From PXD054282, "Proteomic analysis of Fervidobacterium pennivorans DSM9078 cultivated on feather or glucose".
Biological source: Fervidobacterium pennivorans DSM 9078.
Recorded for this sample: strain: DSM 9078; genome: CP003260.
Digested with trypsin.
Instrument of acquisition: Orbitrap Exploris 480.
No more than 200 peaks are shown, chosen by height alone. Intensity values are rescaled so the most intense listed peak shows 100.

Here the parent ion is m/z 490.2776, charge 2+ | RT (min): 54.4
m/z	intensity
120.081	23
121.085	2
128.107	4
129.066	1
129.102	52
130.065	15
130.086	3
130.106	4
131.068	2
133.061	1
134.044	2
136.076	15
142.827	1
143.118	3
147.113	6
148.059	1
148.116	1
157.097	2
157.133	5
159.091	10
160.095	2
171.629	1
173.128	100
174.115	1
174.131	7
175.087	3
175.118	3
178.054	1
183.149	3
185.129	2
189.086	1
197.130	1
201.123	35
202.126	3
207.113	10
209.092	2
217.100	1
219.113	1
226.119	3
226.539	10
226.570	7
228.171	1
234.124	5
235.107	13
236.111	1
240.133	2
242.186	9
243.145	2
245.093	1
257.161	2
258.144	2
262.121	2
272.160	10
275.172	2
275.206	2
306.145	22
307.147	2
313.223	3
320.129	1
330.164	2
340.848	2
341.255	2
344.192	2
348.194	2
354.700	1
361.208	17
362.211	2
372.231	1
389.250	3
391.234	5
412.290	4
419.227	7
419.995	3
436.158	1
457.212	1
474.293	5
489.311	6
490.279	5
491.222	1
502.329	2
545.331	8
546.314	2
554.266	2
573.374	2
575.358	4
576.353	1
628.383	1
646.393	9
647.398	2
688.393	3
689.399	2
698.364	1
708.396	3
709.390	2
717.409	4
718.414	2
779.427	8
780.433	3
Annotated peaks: y1 = 134.04, y3 = 361.21, y4 = 474.29, y5 = 545.33, y6 = 708.40, y6++ = 354.70, y7 = 779.43, b2 = 201.12, b3 = 272.16, a2 = 173.13, precursor++ = 490.28, AYA internal = 306.15, AIK internal = 313.22, IKV internal = 341.26, IAY internal = 348.19, AIKV internal = 412.29, IAYA internal = 419.23, Y immonium = 136.08, a2 iso1 = 174.13, b2 iso1 = 202.13, AYA internal iso1 = 307.15, y3 iso1 = 362.21, y7 iso1 = 780.43
Peptide candidates:
1. SIAYAIKVD - high, 99%
PTMs: none
Formula: C45H74N10O14
Calculated monoisotopic mass: 978.5386 Da
Matched intensity: 47%
Protein's organism: Fervidobacterium pennivorans
Precursor neutral mass: 978.541 Da
Order not fixed by the main ion series: S1-I2, K7-V8